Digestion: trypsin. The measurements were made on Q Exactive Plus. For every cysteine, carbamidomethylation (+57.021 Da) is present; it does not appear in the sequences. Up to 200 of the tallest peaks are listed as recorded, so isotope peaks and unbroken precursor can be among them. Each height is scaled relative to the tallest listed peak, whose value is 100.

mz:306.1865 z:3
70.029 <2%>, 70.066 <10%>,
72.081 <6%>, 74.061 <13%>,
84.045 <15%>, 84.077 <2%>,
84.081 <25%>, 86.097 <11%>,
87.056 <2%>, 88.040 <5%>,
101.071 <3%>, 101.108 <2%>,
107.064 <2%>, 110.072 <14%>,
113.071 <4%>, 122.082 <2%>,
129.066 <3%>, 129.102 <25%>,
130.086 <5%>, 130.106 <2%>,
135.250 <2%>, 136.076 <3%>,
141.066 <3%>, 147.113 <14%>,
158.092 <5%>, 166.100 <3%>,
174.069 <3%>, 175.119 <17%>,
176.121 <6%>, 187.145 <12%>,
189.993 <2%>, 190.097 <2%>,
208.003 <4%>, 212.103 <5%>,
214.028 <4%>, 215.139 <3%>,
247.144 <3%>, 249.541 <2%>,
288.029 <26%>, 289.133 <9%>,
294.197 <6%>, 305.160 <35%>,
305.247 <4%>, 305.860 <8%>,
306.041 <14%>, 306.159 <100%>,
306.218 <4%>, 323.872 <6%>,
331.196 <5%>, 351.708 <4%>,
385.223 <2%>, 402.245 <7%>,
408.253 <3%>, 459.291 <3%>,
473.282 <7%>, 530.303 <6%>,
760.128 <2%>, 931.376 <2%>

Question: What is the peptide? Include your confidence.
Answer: TLDKKPSK, probability 0.99

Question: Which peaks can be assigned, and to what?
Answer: [(129.10, "y1-H2O"), (84.08, "K-NH3 immonium"), (147.11, "y1"), (74.06, "y1^2+"), (187.15, "a2"), (86.10, "L/I immonium"), (70.07, "P immonium"), (294.20, "y5^2+"), (130.09, "y1-NH3"), (88.04, "D immonium"), (331.20, "y3"), (351.71, "y6^2+"), (408.25, "y7^2+"), (215.14, "b2"), (459.29, "y4"), (166.10, "y3^2+"), (130.11, "y1-H2O 13C"), (101.11, "K immonium")]